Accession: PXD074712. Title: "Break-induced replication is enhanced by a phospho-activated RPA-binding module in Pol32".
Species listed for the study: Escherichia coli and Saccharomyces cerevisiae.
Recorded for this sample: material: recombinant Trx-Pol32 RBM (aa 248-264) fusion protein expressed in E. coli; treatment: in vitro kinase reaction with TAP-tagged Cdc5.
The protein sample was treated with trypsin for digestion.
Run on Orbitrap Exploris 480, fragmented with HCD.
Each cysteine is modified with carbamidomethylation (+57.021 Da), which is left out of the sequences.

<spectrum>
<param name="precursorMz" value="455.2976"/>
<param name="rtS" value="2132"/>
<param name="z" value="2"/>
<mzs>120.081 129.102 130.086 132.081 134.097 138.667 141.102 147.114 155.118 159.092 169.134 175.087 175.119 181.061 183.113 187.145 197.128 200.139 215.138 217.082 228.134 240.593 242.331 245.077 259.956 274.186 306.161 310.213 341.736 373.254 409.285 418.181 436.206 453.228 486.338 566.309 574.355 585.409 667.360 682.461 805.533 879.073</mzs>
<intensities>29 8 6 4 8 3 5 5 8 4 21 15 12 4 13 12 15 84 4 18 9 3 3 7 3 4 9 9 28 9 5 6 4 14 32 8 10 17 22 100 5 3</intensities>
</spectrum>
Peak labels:
y1+ +R	175.119
y2+ +V	274.186
y3+ +V	373.254
y4+ +L	486.338
y5+ +V	585.409
y6+ +P	682.461
y6++	341.736
b2+ +NL	228.134
a2+	200.139
int. PV-CO	169.134
int. PV	197.128
int. LPV	310.213
Match: NLPVLVVR (confident)
Calculated monoisotopic mass: 908.5807 Da
Error: -0.1 ppm
Matched intensity: 58%
Backbone bonds with an ion: 6 of 7
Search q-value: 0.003
Protein match: Universal stress protein G (uspG, Q8XBT3)
Residues: 135-142
Precursor neutral mass: 908.581 Da
Cleavage: one end was not made by the enzyme
Stretches of unproven order: N1-L2